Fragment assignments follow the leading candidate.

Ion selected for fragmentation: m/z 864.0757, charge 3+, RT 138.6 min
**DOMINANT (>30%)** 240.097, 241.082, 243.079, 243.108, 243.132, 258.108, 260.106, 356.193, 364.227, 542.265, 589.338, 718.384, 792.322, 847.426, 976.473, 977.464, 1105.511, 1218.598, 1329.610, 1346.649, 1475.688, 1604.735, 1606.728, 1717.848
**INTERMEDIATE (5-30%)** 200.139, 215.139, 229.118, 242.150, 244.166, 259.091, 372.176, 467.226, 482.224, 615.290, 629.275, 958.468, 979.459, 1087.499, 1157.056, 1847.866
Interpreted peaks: internal EL-CO = 215.139 | internal QE-H2O = 240.097 | internal EE-H2O = 241.082 | internal IQ = 242.150 | b2-NH3 = 243.079 | internal QN = 243.108 | internal EL = 243.132 | internal QE = 258.108 | internal EE = 259.091 | b2 = 260.106 | internal QNI = 356.193 | internal ELE = 372.176 | y5 = 589.338 | b5 = 615.290 | y6 = 718.384 | y7 = 847.426 | y8-H2O = 958.468 | y8 = 976.473 | y16-NH3++ = 979.459 | y9-H2O = 1087.499 | y9 = 1105.511 | y19-NH3++ = 1157.056 | y10 = 1218.598 | y11-NH3 = 1329.610 | y11 = 1346.649 | y12 = 1475.688 | y13 = 1604.735 | y14 = 1717.848
Proposed sequence: MQQNIQELEEQLEEEESARQK picked at isotope +1
Reliability: very likely
Modifications: none
Elemental formula: C105H173N31O43S
Matched intensity: 73%
Protein match: Myosin-9 (MYH9, P35579)
Organism: Homo sapiens
Observed mass: 2589.205 Da (M+1 peak)

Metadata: The origin of the sample is Homo sapiens. The sample: material: colon mucosa biopsy; clinical group: rheumatoid arthritis, gastrointestinal healthy; method: label-free LC-MS/MS, Q Exactive Plus, positive DDA. Digestion: trypsin. Fragmentation used: HCD.